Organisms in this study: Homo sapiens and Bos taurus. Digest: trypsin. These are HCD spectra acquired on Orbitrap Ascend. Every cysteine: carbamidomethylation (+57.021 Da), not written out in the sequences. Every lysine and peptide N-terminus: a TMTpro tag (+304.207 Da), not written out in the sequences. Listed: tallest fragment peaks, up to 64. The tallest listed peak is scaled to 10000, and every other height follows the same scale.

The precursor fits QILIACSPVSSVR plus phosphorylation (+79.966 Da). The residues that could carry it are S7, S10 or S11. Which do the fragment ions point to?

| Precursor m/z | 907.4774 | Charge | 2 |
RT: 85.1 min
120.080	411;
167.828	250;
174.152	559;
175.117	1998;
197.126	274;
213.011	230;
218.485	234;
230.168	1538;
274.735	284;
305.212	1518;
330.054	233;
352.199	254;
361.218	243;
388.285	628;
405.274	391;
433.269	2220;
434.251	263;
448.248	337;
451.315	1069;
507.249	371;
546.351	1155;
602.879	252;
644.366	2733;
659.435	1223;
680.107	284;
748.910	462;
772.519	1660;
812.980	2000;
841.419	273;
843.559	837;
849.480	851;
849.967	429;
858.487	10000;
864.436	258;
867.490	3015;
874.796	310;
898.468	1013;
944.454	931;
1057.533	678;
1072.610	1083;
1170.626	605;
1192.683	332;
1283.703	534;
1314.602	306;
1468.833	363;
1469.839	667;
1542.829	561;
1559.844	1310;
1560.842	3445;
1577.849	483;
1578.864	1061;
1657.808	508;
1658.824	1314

Placement on S7 fits y4 at 448.248 and y6 at 644.366; placement on S10 does not. Ion evidence (y3 at 361.218, y4 at 448.248 and y6 at 644.366) fits S7, not S11. With the modification at S7, the peptide reads QILIACS(ph)PVSSVR.

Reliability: high, 99%
Annotation: 175.117 -> y1, 361.218 -> y3, 448.248 -> y4, 644.366 -> y6, 433.269 -> b1, 546.351 -> b2, 659.435 -> b3, 772.519 -> b4, 843.559 -> b5, 944.454 -> y9-H3PO4, 1057.533 -> y10-H3PO4, 1170.626 -> y11-H3PO4, 1283.703 -> y12-H3PO4, 1072.610 -> b7-H3PO4, 405.274 -> a1, 858.487 -> precursor-H3PO4^2, 898.468 -> precursor-H2O^2, 197.126 -> int PV, 305.212 -> whole tag